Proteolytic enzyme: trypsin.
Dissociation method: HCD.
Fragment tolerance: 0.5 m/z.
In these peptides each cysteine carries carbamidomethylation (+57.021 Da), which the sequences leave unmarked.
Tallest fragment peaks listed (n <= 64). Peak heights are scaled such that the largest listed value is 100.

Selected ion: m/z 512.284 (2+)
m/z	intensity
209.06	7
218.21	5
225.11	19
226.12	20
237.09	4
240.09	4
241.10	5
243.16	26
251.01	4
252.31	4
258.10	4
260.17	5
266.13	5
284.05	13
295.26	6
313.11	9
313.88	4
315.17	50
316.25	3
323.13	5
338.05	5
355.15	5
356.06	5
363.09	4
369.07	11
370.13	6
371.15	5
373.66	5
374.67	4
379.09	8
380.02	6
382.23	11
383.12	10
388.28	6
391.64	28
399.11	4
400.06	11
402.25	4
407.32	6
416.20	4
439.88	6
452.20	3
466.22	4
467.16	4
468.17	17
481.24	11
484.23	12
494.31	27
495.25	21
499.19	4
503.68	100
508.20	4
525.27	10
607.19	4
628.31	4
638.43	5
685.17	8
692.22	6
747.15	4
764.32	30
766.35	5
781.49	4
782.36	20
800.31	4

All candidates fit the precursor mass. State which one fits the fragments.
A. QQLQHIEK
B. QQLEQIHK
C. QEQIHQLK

C = QEQIHQLK.

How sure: 0.99
Fragment matches:
| m/z | ion |
|---|---|
| 240.09 | b2-H2O |
| 241.10 | b2-NH3 |
| 243.16 | y2-NH3 |
| 258.10 | b2 |
| 260.17 | y2 |
| 369.07 | b3-NH3 |
| 388.28 | y3 |
| 481.24 | b4-H2O |
| 499.19 | b4 |
| 503.68 | precursor-H2O++ |
| 525.27 | y4 |
| 638.43 | y5 |
| 764.32 | b6 |